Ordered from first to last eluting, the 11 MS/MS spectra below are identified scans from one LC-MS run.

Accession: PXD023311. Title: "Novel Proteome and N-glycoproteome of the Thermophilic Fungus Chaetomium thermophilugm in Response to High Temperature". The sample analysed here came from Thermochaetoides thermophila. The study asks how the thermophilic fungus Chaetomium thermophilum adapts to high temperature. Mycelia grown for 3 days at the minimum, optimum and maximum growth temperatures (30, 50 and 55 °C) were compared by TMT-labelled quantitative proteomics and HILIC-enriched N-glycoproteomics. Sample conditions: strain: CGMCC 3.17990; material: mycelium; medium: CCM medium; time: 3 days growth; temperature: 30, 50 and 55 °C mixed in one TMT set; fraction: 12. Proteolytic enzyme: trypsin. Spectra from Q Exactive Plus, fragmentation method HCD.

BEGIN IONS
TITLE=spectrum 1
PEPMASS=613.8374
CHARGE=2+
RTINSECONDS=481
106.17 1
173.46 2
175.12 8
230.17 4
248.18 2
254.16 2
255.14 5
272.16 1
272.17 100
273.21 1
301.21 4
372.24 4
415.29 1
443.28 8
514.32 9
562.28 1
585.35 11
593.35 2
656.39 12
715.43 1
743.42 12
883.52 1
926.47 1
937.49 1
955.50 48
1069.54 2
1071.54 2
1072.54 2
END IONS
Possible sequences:
1. (+229.16)-AAAAAASPDPR - secure
Molecular formula: C49[13C]4H88N15[15N]O17; Protein match: THO complex subunit 2 (CTHT_0037990, G0S891); Precursor neutral mass: 1225.660 Da
Ion assignments: 175.12 y1+, 272.17 y2+, 926.47 y10+, 301.21 b1+, 372.24 b2+, 443.28 b3+, 514.32 b4+, 585.35 b5+, 656.39 b6+, 743.42 b7+, 955.50 b9+, 254.16 y2-H2O+, 255.14 y2-NH3+, 937.49 b9-H2O+, 273.21 a1+, 415.29 a3+, 715.43 a7+, 230.17 tag ion

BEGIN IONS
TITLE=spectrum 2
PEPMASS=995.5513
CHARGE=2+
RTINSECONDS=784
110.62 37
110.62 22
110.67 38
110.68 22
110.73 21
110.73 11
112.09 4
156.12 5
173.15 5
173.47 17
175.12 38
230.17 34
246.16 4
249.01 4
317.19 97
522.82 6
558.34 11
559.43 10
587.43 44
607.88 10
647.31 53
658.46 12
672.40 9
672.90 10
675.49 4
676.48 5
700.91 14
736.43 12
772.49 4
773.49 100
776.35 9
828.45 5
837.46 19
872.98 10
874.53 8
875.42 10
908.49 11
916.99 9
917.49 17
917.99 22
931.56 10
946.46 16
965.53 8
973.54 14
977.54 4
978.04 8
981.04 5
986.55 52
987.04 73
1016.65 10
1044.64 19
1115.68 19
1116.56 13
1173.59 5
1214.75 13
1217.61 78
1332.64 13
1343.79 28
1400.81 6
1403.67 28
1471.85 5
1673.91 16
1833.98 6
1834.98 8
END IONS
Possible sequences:
1. (+229.16)-K(+229.16)ADTGIAVEGASDAAR - secure
Molecular formula: C78[13C]8H146N22[15N]2O29; Protein match: Plasma membrane ATPase (CTHT_0008510, G0S027); Precursor neutral mass: 1989.088 Da
Ion assignments: 175.12 y1+, 246.16 y2+, 317.19 y3+, 647.31 y7+, 776.35 y8+, 875.42 y9+, 946.46 y10+, 1116.56 y12+, 1217.61 y13+, 1332.64 y14+, 1403.67 y15+, 587.43 b1+, 658.46 b2+, 773.49 b3+, 874.53 b4+, 931.56 b5+, 1044.64 b6+, 1115.68 b7+, 1214.75 b8+, 607.88 b8++, 1343.79 b9+, 672.40 b9++, 1400.81 b10+, 700.91 b10++, 1471.85 b11+, 736.43 b11++, 1673.91 b13+, 837.46 b13++, 872.98 b14++, 908.49 b15++, 828.45 b13-H2O++, 559.43 a1+, 1016.65 a6+, 986.55 parent-H2O++, 987.04 parent-NH3++, 112.09 immonium R-NH3, 230.17 tag ion, 672.90 b9++ isotope

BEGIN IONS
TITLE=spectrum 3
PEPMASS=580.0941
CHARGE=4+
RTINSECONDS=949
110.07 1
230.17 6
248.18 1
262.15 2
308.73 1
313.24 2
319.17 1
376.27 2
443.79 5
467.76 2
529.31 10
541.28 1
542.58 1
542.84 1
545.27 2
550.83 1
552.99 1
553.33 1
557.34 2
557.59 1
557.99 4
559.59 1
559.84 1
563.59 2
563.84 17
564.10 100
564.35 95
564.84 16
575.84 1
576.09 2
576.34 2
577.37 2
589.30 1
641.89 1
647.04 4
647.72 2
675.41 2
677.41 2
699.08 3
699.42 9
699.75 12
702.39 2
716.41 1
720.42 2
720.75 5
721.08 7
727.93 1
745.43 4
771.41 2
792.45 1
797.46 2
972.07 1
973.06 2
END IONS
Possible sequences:
1. (+229.16)-M(+15.99)K(+229.16)ETAESYLGK(+229.16)K(+229.16) - probable
Molecular formula: C92[13C]16H181N19[15N]4O29S; Protein match: Endoplasmic reticulum chaperone BiP (CTHT_0044200, G0S916); Precursor neutral mass: 2316.347 Da
Ion assignments: 376.27 y1+, 577.37 y6++, 641.89 y7++, 677.41 y8++, 727.93 y9++, 792.45 y10++, 647.72 y11+++, 564.10 parent-CH4SO++++, 575.84 parent-NH3++++, 230.17 tag ion, 564.35 parent-CH4SO++++ isotope, 576.09 parent-NH3++++ isotope, 576.34 parent-NH3++++ 2nd isotope

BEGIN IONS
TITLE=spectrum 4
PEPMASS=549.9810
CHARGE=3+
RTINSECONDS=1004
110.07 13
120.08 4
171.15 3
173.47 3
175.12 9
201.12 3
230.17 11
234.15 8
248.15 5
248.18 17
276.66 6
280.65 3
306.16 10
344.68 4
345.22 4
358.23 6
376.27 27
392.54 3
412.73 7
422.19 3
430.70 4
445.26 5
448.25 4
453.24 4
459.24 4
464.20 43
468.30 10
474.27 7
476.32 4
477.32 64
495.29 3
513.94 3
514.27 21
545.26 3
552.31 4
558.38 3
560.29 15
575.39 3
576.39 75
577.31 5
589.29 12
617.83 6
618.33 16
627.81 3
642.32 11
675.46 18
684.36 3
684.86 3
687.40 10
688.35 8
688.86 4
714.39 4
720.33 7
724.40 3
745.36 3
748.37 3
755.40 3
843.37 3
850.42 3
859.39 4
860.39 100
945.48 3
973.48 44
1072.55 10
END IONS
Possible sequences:
1. (+229.16)-TNDQGDLVVTK(+229.16) - secure
Molecular formula: C65[13C]8H124N16[15N]2O24; Protein match: Imidazole glycerol phosphate synthase hisHF (CTHT_0040360, G0S9Y8); Precursor neutral mass: 1646.921 Da
Ion assignments: 376.27 y1+, 477.32 y2+, 576.39 y3+, 675.46 y4+, 445.26 b2+, 560.29 b3+, 688.35 b4+, 745.36 b5+, 860.39 b6+, 973.48 b7+, 1072.55 b8+, 558.38 y3-H2O+, 843.37 b6-NH3+, 945.48 a7+, 201.12 int. VT, 230.17 tag ion

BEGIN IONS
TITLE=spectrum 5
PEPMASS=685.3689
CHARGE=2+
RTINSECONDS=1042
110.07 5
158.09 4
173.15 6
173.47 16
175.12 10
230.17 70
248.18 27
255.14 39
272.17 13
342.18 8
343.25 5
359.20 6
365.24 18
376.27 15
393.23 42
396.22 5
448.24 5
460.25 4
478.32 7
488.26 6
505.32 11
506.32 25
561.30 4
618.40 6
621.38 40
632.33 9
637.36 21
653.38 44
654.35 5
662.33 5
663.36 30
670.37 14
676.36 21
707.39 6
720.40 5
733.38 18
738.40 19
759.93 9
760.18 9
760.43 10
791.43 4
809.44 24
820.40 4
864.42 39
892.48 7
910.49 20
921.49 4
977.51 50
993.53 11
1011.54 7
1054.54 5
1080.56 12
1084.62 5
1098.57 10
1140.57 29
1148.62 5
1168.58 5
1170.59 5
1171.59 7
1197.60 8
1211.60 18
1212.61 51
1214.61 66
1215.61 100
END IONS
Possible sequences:
1. (+229.16)-YIMTATTSPR - secure
Molecular formula: C57[13C]4H101N14[15N]O18S; Protein match: Eukaryotic translation initiation factor 2A (CTHT_0017410, G0S2J1); Precursor neutral mass: 1368.723 Da
Ion assignments: 175.12 y1+, 272.17 y2+, 359.20 y3+, 460.25 y4+, 561.30 y5+, 632.33 y6+, 733.38 y7+, 864.42 y8+, 977.51 y9+, 393.23 b1+, 506.32 b2+, 637.36 b3+, 738.40 b4+, 809.44 b5+, 910.49 b6+, 1011.54 b7+, 1098.57 b8+, 158.09 y1-NH3+, 255.14 y2-NH3+, 342.18 y3-NH3+, 720.40 b4-H2O+, 791.43 b5-H2O+, 892.48 b6-H2O+, 993.53 b7-H2O+, 1080.56 b8-H2O+, 365.24 a1+, 478.32 a2+, 676.36 parent-H2O++, 230.17 tag ion

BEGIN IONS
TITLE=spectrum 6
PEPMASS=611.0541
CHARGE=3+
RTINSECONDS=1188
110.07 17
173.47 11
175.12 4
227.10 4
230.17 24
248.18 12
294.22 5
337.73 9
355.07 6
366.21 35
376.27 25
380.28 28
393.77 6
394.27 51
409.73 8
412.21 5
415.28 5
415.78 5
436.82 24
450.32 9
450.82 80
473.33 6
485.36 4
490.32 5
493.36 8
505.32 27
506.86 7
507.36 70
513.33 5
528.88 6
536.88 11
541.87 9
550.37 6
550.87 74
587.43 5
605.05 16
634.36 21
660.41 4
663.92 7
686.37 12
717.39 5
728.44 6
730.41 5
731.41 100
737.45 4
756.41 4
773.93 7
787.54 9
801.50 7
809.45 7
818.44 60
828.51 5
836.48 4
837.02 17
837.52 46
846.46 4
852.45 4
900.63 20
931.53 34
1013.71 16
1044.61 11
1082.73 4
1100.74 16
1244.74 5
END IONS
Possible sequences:
1. (+229.16)-K(+229.16)SLILSPEEK(+229.16) - secure
Molecular formula: C75[13C]12H150N15[15N]3O23; Protein match: Mitochondrial respiratory chain complexes assembly protein rca1-like protein (CTHT_0029080, G0S820); Precursor neutral mass: 1830.140 Da
Ion assignments: 376.27 y1+, 505.32 y2+, 634.36 y3+, 731.41 y4+, 366.21 y4++, 818.44 y5+, 409.73 y5++, 931.53 y6+, 1044.61 y7+, 1244.74 y9+, 587.43 b1+, 294.22 b1++, 337.73 b2++, 787.54 b3+, 394.27 b3++, 900.63 b4+, 450.82 b4++, 1013.71 b5+, 507.36 b5++, 1100.74 b6+, 550.87 b6++, 663.92 b8++, 728.44 b9++, 1082.73 b6-H2O+, 541.87 b6-H2O++, 605.05 parent-H2O+++, 227.10 int. PE, 230.17 tag ion

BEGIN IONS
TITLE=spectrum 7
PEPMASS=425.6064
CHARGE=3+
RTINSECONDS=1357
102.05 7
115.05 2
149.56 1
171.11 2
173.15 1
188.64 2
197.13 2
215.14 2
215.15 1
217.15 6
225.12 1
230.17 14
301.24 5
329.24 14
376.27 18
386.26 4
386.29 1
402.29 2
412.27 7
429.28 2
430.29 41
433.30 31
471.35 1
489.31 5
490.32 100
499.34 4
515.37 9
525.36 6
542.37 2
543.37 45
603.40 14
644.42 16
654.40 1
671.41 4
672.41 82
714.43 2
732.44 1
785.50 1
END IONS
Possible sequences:
1. (+229.16)-VTLELGGK(+229.16) - secure
Molecular formula: C52[13C]8H105N11[15N]2O16; Protein match: aldehyde dehydrogenase (NAD(+)) (CTHT_0006570, G0RYG1); Precursor neutral mass: 1273.797 Da
Ion assignments: 376.27 y1+, 188.64 y1++, 433.30 y2+, 217.15 y2++, 490.32 y3+, 603.40 y4+, 732.44 y5+, 329.24 b1+, 430.29 b2+, 543.37 b3+, 672.41 b4+, 785.50 b5+, 714.43 y5-H2O+, 412.27 b2-H2O+, 525.36 b3-H2O+, 654.40 b4-H2O+, 301.24 a1+, 402.29 a2+, 515.37 a3+, 644.42 a4+, 115.05 int. GG, 171.11 int. LG, 197.13 int. TL-H2O, 215.14 int. TL, 102.05 immonium E, 230.17 tag ion

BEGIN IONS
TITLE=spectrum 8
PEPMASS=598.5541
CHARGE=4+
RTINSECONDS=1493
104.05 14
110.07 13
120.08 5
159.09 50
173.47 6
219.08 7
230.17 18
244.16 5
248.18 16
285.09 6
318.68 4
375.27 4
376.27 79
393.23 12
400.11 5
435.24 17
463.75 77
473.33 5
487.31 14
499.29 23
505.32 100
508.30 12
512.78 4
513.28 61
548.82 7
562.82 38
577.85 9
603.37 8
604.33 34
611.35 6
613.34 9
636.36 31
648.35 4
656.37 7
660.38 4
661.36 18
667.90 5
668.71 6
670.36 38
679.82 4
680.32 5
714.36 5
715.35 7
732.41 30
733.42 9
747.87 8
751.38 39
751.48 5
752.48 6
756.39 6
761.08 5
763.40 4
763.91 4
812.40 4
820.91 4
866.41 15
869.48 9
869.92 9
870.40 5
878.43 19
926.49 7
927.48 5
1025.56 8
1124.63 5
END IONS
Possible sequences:
1. (+229.16)-YPIEHGVVTNWDDMEK(+229.16) - secure
Molecular formula: C102[13C]8H165N23[15N]2O32S; Protein match: Actin (CTHT_0062070, G0SE15); Precursor neutral mass: 2390.187 Da
Ion assignments: 376.27 y1+, 505.32 y2+, 636.36 y3+, 318.68 y3++, 751.38 y4+, 866.41 y5+, 393.23 b1+, 603.37 b3+, 732.41 b4+, 435.24 b5++, 926.49 b6+, 463.75 b6++, 1025.56 b7+, 513.28 b7++, 1124.63 b8+, 562.82 b8++, 613.34 b9++, 670.36 b10++, 763.40 b11++, 820.91 b12++, 878.43 b13++, 487.31 y2-H2O+, 244.16 y2-H2O++, 604.33 b9-H2O++, 661.36 b10-H2O++, 812.40 b12-NH3++, 869.92 b13-NH3++, 104.05 immonium M, 110.07 immonium H, 159.09 immonium W, 230.17 tag ion, 763.91 b11++ isotope

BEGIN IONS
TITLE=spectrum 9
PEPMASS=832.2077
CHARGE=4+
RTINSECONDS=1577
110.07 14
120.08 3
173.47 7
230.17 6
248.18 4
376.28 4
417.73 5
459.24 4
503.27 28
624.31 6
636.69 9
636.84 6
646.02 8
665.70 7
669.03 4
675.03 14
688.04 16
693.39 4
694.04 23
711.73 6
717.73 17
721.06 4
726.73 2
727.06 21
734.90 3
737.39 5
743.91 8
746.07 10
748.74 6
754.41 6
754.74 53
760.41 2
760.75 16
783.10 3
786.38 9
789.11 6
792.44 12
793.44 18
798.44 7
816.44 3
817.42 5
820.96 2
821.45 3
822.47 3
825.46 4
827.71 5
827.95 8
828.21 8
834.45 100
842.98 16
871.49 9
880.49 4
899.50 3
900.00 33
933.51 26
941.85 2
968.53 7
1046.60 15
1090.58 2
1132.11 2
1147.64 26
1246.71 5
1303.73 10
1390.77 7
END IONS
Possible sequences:
1. (+229.16)-GTDPADEK(+229.16)ITVVGGHSGVTIVPLFSQSR - secure
Molecular formula: C141[13C]8H243N37[15N]2O46; Protein match: Malate dehydrogenase (CTHT_0032190, G0S4Z3); Precursor neutral mass: 3324.802 Da
Ion assignments: 624.31 y5+, 737.39 y6+, 834.45 y7+, 417.73 y7++, 933.51 y8+, 1046.60 y9+, 1147.64 y10+, 1246.71 y11+, 1303.73 y12+, 1390.77 y13+, 503.27 b3+, 786.38 b6+, 636.84 b8++, 693.39 b9++, 743.91 b10++, 793.44 b11++, 842.98 b12++, 871.49 b13++, 900.00 b14++, 968.53 b15++, 646.02 b15+++, 675.03 b16+++, 694.04 b17+++, 727.06 b18+++, 760.75 b19+++, 798.44 b20+++, 816.44 y7-H2O+, 817.42 y7-NH3+, 734.90 b10-H2O++, 1132.11 b19-NH3++, 827.71 parent-H2O++++, 827.95 parent-NH3++++, 110.07 immonium H, 120.08 immonium F, 230.17 tag ion, 828.21 parent-NH3++++ isotope

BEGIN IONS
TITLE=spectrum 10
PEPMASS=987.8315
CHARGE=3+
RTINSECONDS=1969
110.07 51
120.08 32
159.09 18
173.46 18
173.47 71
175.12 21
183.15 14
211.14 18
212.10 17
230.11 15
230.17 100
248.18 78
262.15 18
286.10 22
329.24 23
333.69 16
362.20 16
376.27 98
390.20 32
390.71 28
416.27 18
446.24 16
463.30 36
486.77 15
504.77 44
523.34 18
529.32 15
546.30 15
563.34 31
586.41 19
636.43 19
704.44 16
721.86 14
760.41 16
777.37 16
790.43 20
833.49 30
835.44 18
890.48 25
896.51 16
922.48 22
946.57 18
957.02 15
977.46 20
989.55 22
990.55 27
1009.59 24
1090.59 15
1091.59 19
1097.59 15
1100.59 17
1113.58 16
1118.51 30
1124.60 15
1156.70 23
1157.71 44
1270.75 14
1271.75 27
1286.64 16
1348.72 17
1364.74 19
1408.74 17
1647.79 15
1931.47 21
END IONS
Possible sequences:
1. (+229.16)-C(+57.02)PVTVC(+57.02)GDIHGQFHDLMELFK(+229.16) - probable
Molecular formula: C126[13C]8H207N31[15N]2O36S3; Protein match: Serine/threonine-protein phosphatase (CTHT_0034640, G0S6E6); Precursor neutral mass: 2960.473 Da
Ion assignments: 376.27 y1+, 523.34 y2+, 636.43 y3+, 896.51 y5+, 1009.59 y6+, 1124.60 y7+, 1408.74 y9+, 922.48 y13++, 1286.64 y20++, 390.20 b1+, 1118.51 b8+, 777.37 b12++, 362.20 a1+, 110.07 immonium H, 120.08 immonium F, 230.17 tag ion

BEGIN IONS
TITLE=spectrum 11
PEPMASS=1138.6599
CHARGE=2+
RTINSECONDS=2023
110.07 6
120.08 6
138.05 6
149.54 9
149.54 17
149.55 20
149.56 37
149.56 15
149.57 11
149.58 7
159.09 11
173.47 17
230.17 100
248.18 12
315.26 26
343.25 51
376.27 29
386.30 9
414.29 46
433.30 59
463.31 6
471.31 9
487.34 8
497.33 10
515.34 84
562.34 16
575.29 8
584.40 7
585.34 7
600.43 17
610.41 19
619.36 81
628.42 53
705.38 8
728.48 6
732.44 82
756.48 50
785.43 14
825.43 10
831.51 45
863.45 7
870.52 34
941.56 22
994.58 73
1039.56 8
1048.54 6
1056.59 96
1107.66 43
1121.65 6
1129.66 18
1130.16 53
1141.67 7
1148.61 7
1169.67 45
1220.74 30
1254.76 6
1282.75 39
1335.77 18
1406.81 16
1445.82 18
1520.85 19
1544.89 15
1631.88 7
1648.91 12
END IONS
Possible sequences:
1. (+229.16)-LATIQNADIIYVLGEGK(+229.16) - secure
Molecular formula: C98[13C]8H176N22[15N]2O30; Protein match: Uncharacterized protein (CTHT_0057800, G0SCM9); Precursor neutral mass: 2275.305 Da
Ion assignments: 376.27 y1+, 433.30 y2+, 562.34 y3+, 619.36 y4+, 732.44 y5+, 831.51 y6+, 994.58 y7+, 1107.66 y8+, 1220.74 y9+, 1335.77 y10+, 1406.81 y11+, 1520.85 y12+, 1648.91 y13+, 343.25 b1+, 414.29 b2+, 515.34 b3+, 628.42 b4+, 756.48 b5+, 870.52 b6+, 941.56 b7+, 1056.59 b8+, 1169.67 b9+, 1282.75 b10+, 1445.82 b11+, 1544.89 b12+, 1631.88 y13-NH3+, 497.33 b3-H2O+, 610.41 b4-H2O+, 1039.56 b8-NH3+, 315.26 a1+, 386.30 a2+, 487.34 a3+, 600.43 a4+, 728.48 a5+, 1254.76 a10+, 1129.66 parent-H2O++, 1130.16 parent-NH3++, 230.17 tag ion